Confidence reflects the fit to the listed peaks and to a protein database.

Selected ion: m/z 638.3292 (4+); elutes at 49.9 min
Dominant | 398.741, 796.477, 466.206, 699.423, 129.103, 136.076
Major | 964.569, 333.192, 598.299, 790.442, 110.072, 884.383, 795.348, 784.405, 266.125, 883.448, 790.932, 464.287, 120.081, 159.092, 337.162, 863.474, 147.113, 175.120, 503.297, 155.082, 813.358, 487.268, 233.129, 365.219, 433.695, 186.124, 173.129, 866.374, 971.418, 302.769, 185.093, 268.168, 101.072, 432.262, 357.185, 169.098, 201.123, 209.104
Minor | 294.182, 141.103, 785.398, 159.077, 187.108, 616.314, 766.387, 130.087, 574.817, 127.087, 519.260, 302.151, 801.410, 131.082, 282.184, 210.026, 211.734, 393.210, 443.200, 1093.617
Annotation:
147.113 → y(1) +K
333.192 → y(2) +W
432.262 → y(3) +V
503.297 → y(4) +A
699.423 → y(6) +PV
796.477 → y(7) +P
398.741 → y(7)++
964.569 → y(9) +PA
1093.617 → y(10) +E
790.442 → y(15)++
266.125 → b(3) +GAH
337.162 → b(4) +A
466.206 → b(5) +E
813.358 → b(8) +PYS
884.383 → b(9) +A
971.418 → b(10) +S
129.103 → y(1)-H2O
130.087 → y(1)-NH3
795.348 → b(8)-H2O
866.374 → b(9)-H2O
433.695 → b(9)-H2O++
101.072 → a(2)
127.087 → int. PG-CO
131.082 → int. SA-CO
141.103 → int. PA-CO
155.082 → int. PG
159.077 → int. SA
169.098 → int. PA
185.093 → int. SP
186.124 → int. GK
209.104 → int. AH
268.168 → int. PVA
294.182 → int. PPV
302.151 → int. PGF
365.219 → int. APPV
464.287 → int. PPVAV
487.268 → int. PGFGK
616.314 → int. PGFGKE
110.072 → immonium H
120.081 → immonium F
136.076 → immonium Y
159.092 → immonium W
Proposed sequence: GAHAEPYSASPGFGKEPAPPVAVWK (prob. 99%)
Bonds covered: 14 of 24 | Stretches of unproven order: G1-H3, P6-S8, P11-K15, P17-A18, P20-V21

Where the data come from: Species listed for the study: Mus musculus and Rattus norvegicus. Digestion was done with trypsin. Fragment ions were generated by HCD.